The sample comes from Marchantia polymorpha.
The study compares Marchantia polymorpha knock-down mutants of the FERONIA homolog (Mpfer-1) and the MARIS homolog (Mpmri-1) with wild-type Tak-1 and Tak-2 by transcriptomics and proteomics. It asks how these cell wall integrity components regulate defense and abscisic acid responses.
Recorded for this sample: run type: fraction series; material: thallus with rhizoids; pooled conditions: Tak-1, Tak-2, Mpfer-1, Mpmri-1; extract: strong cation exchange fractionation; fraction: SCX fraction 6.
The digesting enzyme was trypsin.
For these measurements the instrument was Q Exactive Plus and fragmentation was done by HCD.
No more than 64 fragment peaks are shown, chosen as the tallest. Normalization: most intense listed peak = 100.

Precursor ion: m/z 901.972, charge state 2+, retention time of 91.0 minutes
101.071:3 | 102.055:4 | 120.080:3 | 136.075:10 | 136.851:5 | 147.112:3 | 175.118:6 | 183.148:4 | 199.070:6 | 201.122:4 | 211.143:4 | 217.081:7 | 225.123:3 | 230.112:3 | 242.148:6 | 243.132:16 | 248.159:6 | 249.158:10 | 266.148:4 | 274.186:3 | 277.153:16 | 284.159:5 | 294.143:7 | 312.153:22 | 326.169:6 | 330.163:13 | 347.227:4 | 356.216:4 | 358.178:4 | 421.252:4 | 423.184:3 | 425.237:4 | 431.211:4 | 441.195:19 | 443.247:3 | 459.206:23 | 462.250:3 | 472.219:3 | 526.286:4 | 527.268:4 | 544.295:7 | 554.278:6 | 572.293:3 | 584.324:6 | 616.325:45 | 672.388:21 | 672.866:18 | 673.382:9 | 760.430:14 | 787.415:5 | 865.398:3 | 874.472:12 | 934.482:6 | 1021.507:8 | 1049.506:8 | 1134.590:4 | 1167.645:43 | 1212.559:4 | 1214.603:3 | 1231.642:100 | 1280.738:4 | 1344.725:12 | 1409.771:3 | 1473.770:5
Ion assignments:
175.12: y1
274.19: y2
421.25: y3
760.43: y6
874.47: y7
1021.51: y8
1134.59: y9
1231.64: y10
616.33: y10++
1344.73: y11
672.87: y11++
1473.77: y12
217.08: b2
330.16: b3
459.21: b4
572.29: b5
1167.65: y10-CH4SO
584.32: y10-CH4SO++
1409.77: y12-CH4SO
199.07: b2-H2O
312.15: b3-H2O
441.20: b4-H2O
554.28: b5-H2O
102.06: a1
431.21: a4
544.30: a5
183.15: int LP-CO
201.12: int SI
211.14: int LP
225.12: int IE-H2O
243.13: int IE
356.22: int IEL
358.18: int PLM[Oxidation]
443.25: int SIEL
472.22: int PLM[Oxidation]N
120.08: Imm-F
Putative IDs:
#1 ESIELPLM[Oxidation]NPELFVR [0.99]
PTMs: oxidation on M8
Chemical formula: C81H131N19O25S
Monoisotopic mass: 1801.9284 Da
Explained intensity: 73%
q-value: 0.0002
Precursor neutral mass: 1801.929 Da
Residues whose order the peaks leave open: E1-S2, P10-L12
Likely interfering peptide: LYIQTMDPATQNNYDFDPLDVTK (3+), giving y1 147.11, y2 248.16, b2 277.15, y3 347.23, y4 462.25, y6 672.39, y7 787.42, y8 934.48, y9 1049.51